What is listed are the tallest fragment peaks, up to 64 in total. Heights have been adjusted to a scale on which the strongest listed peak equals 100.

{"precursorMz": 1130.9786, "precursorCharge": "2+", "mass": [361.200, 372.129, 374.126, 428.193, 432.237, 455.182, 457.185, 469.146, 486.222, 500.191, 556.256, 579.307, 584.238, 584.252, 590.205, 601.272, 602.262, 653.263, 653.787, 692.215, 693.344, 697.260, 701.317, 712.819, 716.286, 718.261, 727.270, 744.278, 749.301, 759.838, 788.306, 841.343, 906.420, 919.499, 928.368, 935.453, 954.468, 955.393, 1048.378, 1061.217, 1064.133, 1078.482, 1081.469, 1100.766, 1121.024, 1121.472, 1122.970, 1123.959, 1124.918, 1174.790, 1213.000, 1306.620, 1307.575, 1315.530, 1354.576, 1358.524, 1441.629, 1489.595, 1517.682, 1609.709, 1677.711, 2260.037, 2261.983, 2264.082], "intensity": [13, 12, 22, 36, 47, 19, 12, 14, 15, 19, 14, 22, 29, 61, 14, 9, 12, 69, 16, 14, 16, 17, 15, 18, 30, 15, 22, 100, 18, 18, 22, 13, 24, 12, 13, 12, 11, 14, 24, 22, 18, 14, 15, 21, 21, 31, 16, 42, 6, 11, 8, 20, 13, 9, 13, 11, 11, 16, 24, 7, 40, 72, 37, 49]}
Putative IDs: {"[+26.0157]-AGDWQC[+57.0215]PNPGC[+57.0215]GNQNFAWR": 0.80}
Peak assignments: [(744.278, "b6"), (584.252, "b5"), (432.237, "y3"), (1677.711, "y14"), (716.286, "a6"), (1517.682, "y13"), (579.307, "y4"), (500.191, "internal QC[+57.0215]PN"), (653.787, "y11^2"), (693.344, "y5"), (556.256, "a5"), (590.205, "internal DWQC[+57.0215]"), (361.200, "y2"), (841.343, "b7"), (935.453, "y7")]

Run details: Organism of origin: Mus musculus. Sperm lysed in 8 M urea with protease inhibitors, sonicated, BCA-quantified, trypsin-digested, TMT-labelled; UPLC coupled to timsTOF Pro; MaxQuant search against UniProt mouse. The peptides result from digestion with trypsin. Data acquired on timsTOF Pro. Fragment m/z values are singly charged equivalents where a charge could be assigned, and as recorded otherwise.